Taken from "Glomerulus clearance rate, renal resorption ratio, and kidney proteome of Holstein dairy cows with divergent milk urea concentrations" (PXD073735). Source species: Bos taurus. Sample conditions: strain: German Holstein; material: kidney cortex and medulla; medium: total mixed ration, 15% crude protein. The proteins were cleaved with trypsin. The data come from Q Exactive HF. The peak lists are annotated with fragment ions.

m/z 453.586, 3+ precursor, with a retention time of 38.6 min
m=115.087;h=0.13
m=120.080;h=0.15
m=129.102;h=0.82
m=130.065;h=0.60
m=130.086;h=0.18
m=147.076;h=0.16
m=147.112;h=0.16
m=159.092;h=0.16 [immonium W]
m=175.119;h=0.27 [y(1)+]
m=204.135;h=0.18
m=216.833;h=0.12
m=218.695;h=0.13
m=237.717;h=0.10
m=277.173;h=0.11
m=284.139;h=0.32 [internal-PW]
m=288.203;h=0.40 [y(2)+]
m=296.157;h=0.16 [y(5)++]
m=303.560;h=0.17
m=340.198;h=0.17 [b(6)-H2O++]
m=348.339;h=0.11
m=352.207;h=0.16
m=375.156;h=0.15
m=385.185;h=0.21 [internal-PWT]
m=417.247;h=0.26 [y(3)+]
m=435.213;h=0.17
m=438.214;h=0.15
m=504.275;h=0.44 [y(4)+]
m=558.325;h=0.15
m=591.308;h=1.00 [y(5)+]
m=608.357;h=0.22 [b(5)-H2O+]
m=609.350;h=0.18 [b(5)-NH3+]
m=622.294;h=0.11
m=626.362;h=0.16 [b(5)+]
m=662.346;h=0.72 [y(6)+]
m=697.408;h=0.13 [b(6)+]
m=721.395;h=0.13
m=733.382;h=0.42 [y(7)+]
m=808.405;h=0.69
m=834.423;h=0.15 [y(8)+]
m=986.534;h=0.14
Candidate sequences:
- KIPWTAASSELR	confident, 99%
Mods: none
Chemical formula: C61H99N17O18
Theoretical neutral mass: 1357.7354 Da
Matched intensity: 52%
Bonds covered: 8 of 11
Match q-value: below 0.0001
Protein match: SRA stem-loop-interacting RNA-binding protein, mitochondrial (SLIRP, Q32P59)
Location: 25-36
Species: Bos taurus
Measured neutral mass: 1357.736 Da
Residues whose order the peaks leave open: K1-W4